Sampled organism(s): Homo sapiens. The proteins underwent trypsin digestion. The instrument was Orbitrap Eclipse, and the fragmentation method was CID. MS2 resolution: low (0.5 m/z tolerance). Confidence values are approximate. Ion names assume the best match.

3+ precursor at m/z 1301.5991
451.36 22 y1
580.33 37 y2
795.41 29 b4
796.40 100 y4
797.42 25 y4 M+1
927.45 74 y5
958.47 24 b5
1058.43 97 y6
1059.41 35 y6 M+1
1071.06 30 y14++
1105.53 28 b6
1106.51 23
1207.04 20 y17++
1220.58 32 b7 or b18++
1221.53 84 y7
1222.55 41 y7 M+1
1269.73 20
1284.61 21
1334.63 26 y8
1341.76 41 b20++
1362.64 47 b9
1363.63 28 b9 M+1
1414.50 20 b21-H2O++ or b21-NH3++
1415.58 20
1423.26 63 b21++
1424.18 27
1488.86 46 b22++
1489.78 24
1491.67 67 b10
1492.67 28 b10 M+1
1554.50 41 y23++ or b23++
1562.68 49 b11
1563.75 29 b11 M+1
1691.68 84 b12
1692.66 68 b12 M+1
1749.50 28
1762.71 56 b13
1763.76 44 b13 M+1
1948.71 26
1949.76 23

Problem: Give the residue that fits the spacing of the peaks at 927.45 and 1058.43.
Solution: The residue matching the gap of 130.98 is methionine (M), residue mass 131.04.

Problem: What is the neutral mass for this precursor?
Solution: Computed: 3901.775 Da. Method: (m/z − 1.00728) × 3.

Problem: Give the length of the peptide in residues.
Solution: Length: 27 residues.

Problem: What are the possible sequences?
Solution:
#1 (tmtpro)-AQQYYFDAAEAEAWM(ox)SEQELYMMSEEK(tmtpro) (prob. 99%)

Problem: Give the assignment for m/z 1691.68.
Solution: m/z 1691.68 is identified as b12, representing the first 12 residues (AQQYYFDAAEAE), charge 1+.